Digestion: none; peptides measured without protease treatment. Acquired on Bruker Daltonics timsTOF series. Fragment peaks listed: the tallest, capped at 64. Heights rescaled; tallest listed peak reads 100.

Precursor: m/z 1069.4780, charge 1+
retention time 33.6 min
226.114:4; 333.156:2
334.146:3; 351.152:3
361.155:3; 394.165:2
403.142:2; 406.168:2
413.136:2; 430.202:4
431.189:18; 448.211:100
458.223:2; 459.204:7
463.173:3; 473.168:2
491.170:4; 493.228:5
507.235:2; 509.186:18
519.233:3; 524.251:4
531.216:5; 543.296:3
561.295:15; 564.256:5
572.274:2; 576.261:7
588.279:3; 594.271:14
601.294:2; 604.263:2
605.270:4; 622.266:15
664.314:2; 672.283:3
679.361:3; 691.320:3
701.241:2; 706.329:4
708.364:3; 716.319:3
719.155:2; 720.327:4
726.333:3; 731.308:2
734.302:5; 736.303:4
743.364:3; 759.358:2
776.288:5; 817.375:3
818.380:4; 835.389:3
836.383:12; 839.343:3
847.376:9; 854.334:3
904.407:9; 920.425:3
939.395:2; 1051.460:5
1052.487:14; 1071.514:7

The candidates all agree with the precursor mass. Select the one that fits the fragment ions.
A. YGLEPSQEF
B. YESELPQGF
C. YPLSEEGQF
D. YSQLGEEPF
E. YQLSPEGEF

Option B: YESELPQGF. Matching b and y ions: 2 for A, 6 for B, 1 for C, 2 for D and 1 for E.

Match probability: 99%
Peak annotations: internal PQ = 226.11 | y3-H2O = 333.16 | y3 = 351.15 | y4-H2O = 430.20 | y4-NH3 = 431.19 | y4 = 448.21 | internal ESEL = 459.20 | b4-H2O = 491.17 | b4 = 509.19 | y5 = 561.30 | a5 = 594.27 | b5-H2O = 604.26 | b5 = 622.27 | y7-H2O = 759.36 | b7 = 847.38 | b8 = 904.41 | precursor-H2O = 1051.46